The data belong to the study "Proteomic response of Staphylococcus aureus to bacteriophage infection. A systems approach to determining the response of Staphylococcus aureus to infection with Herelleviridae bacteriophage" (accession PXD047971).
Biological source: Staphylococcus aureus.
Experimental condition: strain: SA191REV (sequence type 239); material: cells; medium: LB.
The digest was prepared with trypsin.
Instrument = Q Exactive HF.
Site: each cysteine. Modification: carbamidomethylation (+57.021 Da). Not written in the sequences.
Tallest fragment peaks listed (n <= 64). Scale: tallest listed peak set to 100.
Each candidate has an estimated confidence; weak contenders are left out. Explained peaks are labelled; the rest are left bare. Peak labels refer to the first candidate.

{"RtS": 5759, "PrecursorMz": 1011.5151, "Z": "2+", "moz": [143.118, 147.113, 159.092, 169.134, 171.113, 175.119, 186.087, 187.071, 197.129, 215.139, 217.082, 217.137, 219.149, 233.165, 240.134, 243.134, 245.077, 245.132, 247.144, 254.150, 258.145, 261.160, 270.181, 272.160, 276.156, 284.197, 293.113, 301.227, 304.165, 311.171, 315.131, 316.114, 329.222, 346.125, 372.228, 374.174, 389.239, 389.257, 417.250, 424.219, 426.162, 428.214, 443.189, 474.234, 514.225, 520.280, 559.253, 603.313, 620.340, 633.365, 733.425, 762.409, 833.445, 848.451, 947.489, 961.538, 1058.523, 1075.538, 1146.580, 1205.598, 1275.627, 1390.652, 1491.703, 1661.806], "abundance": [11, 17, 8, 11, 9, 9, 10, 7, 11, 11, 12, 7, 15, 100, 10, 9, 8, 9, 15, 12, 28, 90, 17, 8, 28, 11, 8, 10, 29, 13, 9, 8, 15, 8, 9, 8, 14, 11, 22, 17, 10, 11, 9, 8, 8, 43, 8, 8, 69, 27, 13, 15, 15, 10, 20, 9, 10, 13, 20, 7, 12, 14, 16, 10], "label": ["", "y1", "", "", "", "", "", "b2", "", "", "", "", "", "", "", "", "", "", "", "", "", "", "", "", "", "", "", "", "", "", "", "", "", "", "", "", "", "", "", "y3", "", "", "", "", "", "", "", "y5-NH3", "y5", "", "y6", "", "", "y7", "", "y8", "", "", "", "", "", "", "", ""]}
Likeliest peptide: EGYETDGPVLIDIPVNYK
Match confidence: 90%
PTMs: none
Theoretical neutral mass: 2020.9993 Da
Precursor mass error: +8.1 ppm
Intensity explained: 14%
Cleavages seen: 7 of 17
Measured neutral mass: 2021.016 Da
Stretches of unproven order: E1-G2, Y3-L10, P14-V15, N16-Y17